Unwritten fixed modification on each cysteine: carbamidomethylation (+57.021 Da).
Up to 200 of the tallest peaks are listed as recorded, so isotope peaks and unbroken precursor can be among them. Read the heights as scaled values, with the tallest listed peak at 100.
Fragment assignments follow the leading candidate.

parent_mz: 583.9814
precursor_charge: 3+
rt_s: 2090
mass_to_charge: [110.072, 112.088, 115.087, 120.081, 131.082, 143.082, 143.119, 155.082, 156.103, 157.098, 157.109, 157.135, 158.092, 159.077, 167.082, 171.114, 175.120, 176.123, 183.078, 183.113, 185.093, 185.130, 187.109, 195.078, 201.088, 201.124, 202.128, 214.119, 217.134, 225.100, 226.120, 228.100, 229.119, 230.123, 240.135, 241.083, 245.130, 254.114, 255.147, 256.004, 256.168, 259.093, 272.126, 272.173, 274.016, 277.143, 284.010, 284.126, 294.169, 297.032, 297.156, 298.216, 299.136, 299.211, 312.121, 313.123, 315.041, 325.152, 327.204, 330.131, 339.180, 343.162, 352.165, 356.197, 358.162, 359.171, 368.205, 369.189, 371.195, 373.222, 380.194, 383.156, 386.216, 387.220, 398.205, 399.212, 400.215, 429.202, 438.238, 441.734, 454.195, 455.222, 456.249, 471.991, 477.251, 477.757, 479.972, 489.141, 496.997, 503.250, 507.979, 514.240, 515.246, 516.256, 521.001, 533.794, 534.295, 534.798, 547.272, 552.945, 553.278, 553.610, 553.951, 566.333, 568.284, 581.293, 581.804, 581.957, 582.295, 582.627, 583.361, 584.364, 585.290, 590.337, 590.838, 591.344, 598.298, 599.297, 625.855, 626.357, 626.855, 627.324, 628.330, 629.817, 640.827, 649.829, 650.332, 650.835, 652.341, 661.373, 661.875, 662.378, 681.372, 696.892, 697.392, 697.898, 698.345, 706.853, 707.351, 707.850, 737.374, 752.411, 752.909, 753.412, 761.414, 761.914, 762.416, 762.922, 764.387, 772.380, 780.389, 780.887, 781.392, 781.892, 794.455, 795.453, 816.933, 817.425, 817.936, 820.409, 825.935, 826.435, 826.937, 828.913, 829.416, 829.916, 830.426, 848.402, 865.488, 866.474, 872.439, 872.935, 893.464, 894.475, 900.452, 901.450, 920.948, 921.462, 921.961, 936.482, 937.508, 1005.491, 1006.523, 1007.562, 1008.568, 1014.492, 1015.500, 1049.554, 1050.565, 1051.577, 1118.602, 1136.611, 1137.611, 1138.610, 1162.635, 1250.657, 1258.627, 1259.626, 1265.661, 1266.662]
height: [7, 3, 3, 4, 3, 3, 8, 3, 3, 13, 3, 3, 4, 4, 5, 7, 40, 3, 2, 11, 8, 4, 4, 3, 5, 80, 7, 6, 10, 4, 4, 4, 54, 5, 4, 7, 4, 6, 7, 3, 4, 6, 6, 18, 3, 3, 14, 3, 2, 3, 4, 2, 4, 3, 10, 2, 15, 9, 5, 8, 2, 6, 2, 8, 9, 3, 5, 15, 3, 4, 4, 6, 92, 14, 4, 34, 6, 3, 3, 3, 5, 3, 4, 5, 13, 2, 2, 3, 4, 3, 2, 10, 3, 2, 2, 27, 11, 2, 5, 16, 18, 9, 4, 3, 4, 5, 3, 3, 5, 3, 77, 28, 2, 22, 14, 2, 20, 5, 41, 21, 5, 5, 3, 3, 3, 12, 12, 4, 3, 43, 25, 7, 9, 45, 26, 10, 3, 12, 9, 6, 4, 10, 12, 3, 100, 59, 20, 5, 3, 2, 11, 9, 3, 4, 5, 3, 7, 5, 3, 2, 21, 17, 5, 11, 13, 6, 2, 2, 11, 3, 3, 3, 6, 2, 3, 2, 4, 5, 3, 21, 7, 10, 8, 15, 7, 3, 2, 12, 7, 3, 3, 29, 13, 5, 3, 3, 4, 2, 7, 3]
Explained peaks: 761.414 y14++ | 386.216 y3 | 201.124 a2 | 761.914 y14++ M+1 | 229.119 b2 | 696.892 y13++ | 661.373 y12++ | 625.855 y11++ | 175.120 y1 | 533.794 y9++ | 697.392 y13++ M+1 | 661.875 y12++ M+1 | 590.337 y10++ | 626.357 y11++ M+1 | 825.935 y15++ | 762.416 y14++ M+2 | 598.298 y5 | 272.173 y2 | 826.435 y15++ M+1 | 369.189 y3-NH3 | 590.838 y10++ M+1 | 387.220 y3 M+1 | 477.251 y8++ | 1049.554 y9-NH3 | 752.909 y14-H2O++ M+1 | 534.295 y9++ M+1 | 752.411 y14-H2O++ | 697.898 y13++ M+2 | 312.121 EEA-H2O internal | 358.162 b3 | 330.131 EEA internal | 202.128 a2 M+1 | 1050.565 y9-NH3 M+1 | 255.147 y2-NH3 | 662.378 y12++ M+2 | 241.083 EE-H2O internal | 816.933 y15-H2O++ | 343.162 EAAA internal | 254.114 EAA-H2O internal | 259.093 EE internal | 214.119 AAA internal | 272.126 EAA internal | 599.297 y5 M+1 | 201.088 EA internal | 626.855 y11++ M+2 | 368.205 y3-H2O | 327.204 AAAI internal | 230.123 b2 M+1 | 762.922 y14++ M+3 | 826.937 y15++ M+2 | 737.374 y6-NH3 | 158.092 y1-NH3 | 256.168 AAI internal | 185.130 AI internal | 441.734 y7++ | 157.135 AI-CO internal | 429.202 b4 | 1162.635 y10-NH3 | 157.109 y1-H2O | 115.087 AA-CO internal | 112.088 immonium R-NH3 | 753.412 y14-H2O++ M+2 | 176.123 y1 M+1 | 143.082 AA internal | 1051.577 y9-NH3 M+2 | 534.798 y9++ M+2 | 477.757 y8++ M+1 | 183.078 EA-H2O internal | 298.216 AII internal | 591.344 y10++ M+2 | 313.123 EEA-H2O internal M+1
Candidate: VEEAAAIIAQRPDNPR (99%)
Elemental formula: C74H124N24O25; Error: +3.1 ppm; Matched intensity: 56%; Cleavages seen: 13 of 15; Source protein: Drebrin (DBN1, Q16643); Position in protein: 276-291; Precursor neutral mass: 1748.922 Da

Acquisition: Sample: Homo sapiens. MS/MS fragmentation: HCD.